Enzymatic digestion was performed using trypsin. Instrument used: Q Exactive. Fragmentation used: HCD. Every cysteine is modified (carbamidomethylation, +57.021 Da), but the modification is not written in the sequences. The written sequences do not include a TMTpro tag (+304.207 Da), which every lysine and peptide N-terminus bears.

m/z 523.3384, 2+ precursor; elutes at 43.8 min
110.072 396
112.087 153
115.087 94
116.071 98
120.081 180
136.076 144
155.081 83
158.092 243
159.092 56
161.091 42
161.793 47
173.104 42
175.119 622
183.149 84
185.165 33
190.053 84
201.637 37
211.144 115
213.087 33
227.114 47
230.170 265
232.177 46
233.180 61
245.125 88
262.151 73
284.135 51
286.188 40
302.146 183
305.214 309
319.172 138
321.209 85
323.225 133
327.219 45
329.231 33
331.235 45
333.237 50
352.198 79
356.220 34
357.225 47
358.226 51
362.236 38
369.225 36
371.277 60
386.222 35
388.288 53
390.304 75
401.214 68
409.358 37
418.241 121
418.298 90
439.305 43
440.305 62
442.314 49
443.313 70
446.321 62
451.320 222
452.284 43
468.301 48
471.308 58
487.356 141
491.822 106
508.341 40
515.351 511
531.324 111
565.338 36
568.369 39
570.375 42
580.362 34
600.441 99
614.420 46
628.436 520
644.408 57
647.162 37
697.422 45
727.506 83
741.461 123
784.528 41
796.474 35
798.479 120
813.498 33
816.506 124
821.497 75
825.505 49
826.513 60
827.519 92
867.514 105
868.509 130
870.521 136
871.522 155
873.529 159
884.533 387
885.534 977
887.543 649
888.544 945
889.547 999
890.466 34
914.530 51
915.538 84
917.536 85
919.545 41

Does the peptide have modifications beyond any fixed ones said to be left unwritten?
Negative.

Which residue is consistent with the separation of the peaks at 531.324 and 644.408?
The gap is 113.084, which matches leucine or isoleucine (L/I), residue mass 113.084.

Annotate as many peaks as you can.
175.119	y1
262.151	y2
319.172	y3
418.241	y4
531.324	y5
644.408	y6
515.351	b2
628.436	b3
727.506	b4
784.528	b5
158.092	y1-NH3
245.125	y2-NH3
302.146	y3-NH3
401.214	y4-NH3
487.356	a2
600.441	a3
112.087	imm(R-NH3)
305.214	cleaved tag

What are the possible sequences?
PLLVGSR (prob. 99%)

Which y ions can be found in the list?
y1, y2, y3, y4, y5 and y6.

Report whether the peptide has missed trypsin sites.
Missed cleavages: none.

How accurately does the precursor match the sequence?
Error +0.6 ppm vs. calculated m/z 523.3381.